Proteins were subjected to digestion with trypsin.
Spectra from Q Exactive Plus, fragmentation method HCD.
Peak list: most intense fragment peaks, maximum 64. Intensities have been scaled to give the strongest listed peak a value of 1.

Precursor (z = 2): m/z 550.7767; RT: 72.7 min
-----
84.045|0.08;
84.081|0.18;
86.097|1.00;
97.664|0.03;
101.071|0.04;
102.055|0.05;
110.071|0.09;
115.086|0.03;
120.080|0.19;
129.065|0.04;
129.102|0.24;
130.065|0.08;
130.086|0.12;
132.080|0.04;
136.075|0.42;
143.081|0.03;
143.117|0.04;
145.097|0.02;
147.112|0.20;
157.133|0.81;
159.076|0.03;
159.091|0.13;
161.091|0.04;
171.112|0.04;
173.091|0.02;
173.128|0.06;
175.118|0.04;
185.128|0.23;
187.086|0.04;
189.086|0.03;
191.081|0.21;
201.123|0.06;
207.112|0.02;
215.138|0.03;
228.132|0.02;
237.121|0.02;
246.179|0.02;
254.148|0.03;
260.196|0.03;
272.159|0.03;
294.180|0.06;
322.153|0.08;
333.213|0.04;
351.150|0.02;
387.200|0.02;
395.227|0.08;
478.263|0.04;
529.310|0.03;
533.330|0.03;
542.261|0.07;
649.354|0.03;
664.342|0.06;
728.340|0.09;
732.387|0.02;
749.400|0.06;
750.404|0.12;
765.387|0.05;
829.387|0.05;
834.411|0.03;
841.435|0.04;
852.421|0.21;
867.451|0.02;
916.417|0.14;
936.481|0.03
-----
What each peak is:
84.081  Imm-K-NH3
86.097  Imm-L/I
120.080  Imm-F
129.102  y1-H2O
130.086  y1-NH3
147.112  y1
157.133  a2
159.091  Imm-W
161.091  internal-ST-CO
173.128  internal-LS-CO
185.128  b2
189.086  internal-ST
201.123  internal-LS
254.148  b3-H2O
272.159  b3
294.180  y2
395.227  y3
478.263  y4-CH4SO
542.261  y4
664.342  y5-CH4SO
728.340  y5
765.387  y6-CH4SO
829.387  y6
852.421  y7-CH4SO
916.417  y7
Best candidate: ALSTWM(ox)TFK 0.99
PTMs: oxidation on M6
Chemical formula: C51H77N11O14S
Precursor error: +1.5 ppm
Matched intensity: 67%
Neutral mass: 1099.539 Da
Order taken from the database: A1-L2